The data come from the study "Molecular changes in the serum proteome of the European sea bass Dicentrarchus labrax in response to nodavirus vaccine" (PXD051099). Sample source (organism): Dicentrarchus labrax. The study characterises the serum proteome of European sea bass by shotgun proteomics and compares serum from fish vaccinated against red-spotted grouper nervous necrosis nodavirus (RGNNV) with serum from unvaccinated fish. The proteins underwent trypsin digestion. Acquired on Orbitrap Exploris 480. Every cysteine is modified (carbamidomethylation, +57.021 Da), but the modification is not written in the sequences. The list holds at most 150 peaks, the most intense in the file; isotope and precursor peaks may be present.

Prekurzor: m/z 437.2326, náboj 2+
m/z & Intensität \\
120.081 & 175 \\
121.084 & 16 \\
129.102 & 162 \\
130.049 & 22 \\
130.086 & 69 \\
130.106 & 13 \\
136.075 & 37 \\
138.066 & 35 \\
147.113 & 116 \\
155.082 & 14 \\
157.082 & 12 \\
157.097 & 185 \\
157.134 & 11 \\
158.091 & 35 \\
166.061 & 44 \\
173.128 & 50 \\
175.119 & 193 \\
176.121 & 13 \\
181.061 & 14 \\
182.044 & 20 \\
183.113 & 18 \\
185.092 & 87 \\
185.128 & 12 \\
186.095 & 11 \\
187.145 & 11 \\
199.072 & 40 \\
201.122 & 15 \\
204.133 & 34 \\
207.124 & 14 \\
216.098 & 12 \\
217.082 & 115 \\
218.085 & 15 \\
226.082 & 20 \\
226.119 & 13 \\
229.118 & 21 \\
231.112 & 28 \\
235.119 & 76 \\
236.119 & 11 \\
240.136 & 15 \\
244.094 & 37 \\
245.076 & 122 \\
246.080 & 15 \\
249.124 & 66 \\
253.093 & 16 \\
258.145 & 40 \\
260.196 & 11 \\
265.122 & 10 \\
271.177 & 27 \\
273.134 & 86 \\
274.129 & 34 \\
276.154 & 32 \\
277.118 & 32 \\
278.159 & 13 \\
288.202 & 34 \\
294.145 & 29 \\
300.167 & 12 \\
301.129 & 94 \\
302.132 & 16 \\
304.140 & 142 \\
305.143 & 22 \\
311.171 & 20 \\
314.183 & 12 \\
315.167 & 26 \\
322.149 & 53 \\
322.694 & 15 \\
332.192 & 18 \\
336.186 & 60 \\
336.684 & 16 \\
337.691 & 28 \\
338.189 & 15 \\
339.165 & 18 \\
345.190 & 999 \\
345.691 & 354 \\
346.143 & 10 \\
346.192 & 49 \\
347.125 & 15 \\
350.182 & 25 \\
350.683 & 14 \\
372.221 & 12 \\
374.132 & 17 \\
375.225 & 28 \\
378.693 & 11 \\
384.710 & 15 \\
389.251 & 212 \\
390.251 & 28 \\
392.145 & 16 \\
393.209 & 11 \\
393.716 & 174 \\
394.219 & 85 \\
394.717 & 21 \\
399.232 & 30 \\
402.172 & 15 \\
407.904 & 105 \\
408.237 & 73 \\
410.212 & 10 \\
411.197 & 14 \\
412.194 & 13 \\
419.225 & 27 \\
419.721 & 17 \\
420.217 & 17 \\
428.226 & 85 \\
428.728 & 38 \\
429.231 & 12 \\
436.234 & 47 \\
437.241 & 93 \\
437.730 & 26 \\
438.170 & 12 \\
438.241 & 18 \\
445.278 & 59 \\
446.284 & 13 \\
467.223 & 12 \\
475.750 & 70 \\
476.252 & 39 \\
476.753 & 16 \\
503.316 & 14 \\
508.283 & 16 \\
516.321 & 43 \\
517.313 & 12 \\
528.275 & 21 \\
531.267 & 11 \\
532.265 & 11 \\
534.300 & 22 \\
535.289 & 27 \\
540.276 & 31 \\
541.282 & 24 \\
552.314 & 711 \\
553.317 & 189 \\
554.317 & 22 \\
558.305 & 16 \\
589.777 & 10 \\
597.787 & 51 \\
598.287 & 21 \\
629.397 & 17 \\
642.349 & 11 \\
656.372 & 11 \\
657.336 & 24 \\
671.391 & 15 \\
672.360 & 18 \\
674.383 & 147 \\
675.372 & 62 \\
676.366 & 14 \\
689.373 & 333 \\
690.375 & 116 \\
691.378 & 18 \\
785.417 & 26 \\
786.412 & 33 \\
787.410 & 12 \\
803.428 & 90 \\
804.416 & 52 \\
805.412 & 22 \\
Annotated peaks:
- 175.12: y1 +R
- 288.20: y2 +L
- 389.25: y3 +T
- 552.31: y4 +Y
- 689.37: y5 +H
- 345.19: y5^2
- 393.72: y6^2 +P
- 185.09: b2 +SP
- 322.15: b3 +H
- 158.09: y1-NH3
- 271.18: y2-NH3
- 372.22: y3-NH3
- 534.30: y4-H2O
- 535.29: y4-NH3
- 336.19: y5-H2O^2
- 384.71: y6-H2O^2
- 304.14: b3-H2O
- 157.10: a2
- 428.23: prec-H2O^2
- 207.12: int(PH-CO)
- 235.12: int(PH)
- 273.13: int(HY-CO)
- 301.13: int(HY)
- 136.08: Imm-Y
- 176.12: y1 M+1
- 186.10: b2 M+1
- 302.13: int(HY) M+1
- 305.14: b3-H2O M+1
- 336.68: y5-H2O^2 M+1
- 345.69: y5^2 M+1
- 346.19: y5^2 M+2
- 390.25: y3 M+1
- 394.22: y6^2 M+1
- 394.72: y6^2 M+2
- 428.73: prec-H2O^2 M+1
- 429.23: prec-H2O^2 M+2
- 553.32: y4 M+1
- 554.32: y4 M+2
- 690.38: y5 M+1
- 691.38: y5 M+2
What it could be: {"SPHYTLR": 0.99}
PTMs: none; Elemental formula: C39H60N12O11; Monoisotopic mass: 872.4505 Da; Share of listed intensity explained: 58%; Backbone bonds with an ion: 6 of 6; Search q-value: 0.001; Protein match: Vitellogenin domain-containing protein (pum2, A0A8C4GTF6); Measured neutral mass: 872.451 Da; Residues the ladder does not order: none